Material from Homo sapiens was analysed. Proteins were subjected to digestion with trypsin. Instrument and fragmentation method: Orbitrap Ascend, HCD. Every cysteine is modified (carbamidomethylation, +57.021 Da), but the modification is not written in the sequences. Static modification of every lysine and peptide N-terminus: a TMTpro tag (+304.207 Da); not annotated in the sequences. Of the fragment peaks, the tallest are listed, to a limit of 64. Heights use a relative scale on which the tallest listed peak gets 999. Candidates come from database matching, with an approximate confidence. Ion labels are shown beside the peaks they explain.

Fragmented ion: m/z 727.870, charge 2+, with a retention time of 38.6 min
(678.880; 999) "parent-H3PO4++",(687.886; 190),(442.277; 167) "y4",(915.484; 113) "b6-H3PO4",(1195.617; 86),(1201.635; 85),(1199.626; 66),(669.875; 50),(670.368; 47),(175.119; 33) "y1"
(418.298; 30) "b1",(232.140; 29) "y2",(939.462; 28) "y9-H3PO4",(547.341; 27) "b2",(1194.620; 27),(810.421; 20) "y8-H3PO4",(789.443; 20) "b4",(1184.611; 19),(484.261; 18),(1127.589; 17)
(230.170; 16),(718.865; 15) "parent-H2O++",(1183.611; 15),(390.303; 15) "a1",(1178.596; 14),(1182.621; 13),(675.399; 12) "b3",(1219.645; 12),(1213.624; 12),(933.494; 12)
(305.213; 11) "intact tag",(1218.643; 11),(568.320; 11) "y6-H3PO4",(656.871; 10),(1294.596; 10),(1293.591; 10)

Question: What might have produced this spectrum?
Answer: LEQNGS(ph)PLGR
Match confidence: 0.99
Other contenders: n/a

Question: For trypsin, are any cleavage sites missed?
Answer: Zero missed sites.

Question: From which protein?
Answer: DNA-binding protein SATB1 (SATB1, Q01826), residues 33 to 42.

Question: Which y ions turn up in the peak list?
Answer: y1, y2 and y4.

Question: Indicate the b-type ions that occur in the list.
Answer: b1, b2, b3 and b4.